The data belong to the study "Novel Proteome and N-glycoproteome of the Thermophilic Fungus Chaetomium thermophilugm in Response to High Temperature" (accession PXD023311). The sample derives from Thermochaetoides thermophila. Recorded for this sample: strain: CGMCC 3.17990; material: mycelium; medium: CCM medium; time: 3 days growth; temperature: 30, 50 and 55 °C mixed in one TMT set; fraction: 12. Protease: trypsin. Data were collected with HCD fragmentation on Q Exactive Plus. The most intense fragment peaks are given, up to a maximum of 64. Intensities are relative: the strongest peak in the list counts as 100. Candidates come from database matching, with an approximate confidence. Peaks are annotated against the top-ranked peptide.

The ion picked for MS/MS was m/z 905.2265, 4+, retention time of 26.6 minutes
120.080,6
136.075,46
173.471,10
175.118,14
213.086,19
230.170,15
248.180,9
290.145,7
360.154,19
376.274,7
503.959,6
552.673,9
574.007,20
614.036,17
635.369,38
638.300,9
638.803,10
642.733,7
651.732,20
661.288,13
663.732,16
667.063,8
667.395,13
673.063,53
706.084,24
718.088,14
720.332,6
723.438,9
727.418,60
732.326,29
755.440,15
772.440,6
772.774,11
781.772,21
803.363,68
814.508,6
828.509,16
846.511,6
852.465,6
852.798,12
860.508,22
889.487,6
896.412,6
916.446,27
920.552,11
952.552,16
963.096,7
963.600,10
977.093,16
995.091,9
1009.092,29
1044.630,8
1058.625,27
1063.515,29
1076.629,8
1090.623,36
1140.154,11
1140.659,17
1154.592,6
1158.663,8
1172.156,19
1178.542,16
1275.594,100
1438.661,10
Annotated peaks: y1 +R (175.118), y2 +D (290.145), y5 +NQE (661.288), y6 +A (732.326), y7 +A (803.363), y8 +I (916.446), y9 +F (1063.515), y10 +D (1178.542), y11 +P (1275.594), y11 2+ (638.300), y12 +Y (1438.661), b7 2+ (755.440), b7 3+ (503.959), b9 2+ +PL (860.508), b9 3+ (574.007), b11 2+ +PS (952.552), b11 3+ (635.369), b12 2+ +I (1009.092), b12 3+ (673.063), b13 2+ +Y (1090.623), b13 3+ (727.418), b14 2+ +Y (1172.156), b14 3+ (781.772), b16 3+ +PD (852.465), int. PD (213.086), int. PDF (360.154), F immonium (120.080), Y immonium (136.075), cleaved tag (230.170), y11 2+ 13C (638.803), b16 3+ 13C (852.798)
Top hit: [TMT6plex]-K[TMT6plex]EM[Oxidation]ASMK[TMT6plex]PLPSIYYPDFIAANQEDR (60%) or [TMT6plex]-K[TMT6plex]EMASM[Oxidation]K[TMT6plex]PLPSIYYPDFIAANQEDR (40%)